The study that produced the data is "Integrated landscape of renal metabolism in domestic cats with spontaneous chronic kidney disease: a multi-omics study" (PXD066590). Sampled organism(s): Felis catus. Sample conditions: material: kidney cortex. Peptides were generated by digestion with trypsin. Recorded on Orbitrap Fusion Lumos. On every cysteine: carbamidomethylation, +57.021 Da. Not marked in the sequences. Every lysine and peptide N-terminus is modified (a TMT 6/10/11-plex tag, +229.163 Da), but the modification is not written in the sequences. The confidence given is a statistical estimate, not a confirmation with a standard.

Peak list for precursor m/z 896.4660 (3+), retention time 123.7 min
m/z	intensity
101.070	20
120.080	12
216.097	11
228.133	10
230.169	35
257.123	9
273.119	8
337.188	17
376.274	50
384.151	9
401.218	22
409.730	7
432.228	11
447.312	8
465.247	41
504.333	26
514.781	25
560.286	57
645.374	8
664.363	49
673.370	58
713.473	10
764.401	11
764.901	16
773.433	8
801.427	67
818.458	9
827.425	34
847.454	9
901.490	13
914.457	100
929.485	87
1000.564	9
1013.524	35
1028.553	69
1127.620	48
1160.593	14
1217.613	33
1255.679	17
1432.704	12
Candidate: SDQLQQVVQSQGFVSYCQK [very strong, 99%]
Mods: only the fixed ones
Molecular formula: C111[13C]8H189N29[15N]2O37S
Calculated mass: 2686.3790 Da
Precursor mass error: -1.1 ppm
Intensity explained: 83%
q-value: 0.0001
Source protein: Protein transport protein Sec31A (SEC31A, A0ABI7YAX8)
Observed mass: 2686.376 Da
Explained peaks:
101.070	20	immonium Q
120.080	12	immonium F
216.097	11	QS internal
228.133	10	QV internal
230.169	35	intact tag
257.123	9	QQ internal
273.119	8	SQG internal
337.188	17	?
376.274	50	y(1)
384.151	9	?
401.218	22	?
409.730	7	?
432.228	11	b(2)
447.312	8	?
465.247	41	?
504.333	26	y(2)
514.781	25	?
560.286	57	b(3)
645.374	8	a(4)
664.363	49	y(3)
673.370	58	b(4)
713.473	10	?
764.401	11	?
764.901	16	?
773.433	8	a(5)
801.427	67	b(5)
818.458	9	?
827.425	34	y(4)
847.454	9	?
901.490	13	a(6)
914.457	100	y(5)
929.485	87	b(6)
1000.564	9	a(7)
1013.524	35	y(6)
1028.553	69	b(7)
1127.620	48	b(8)
1160.593	14	y(7)
1217.613	33	y(8)
1255.679	17	b(9)
1432.704	12	y(10)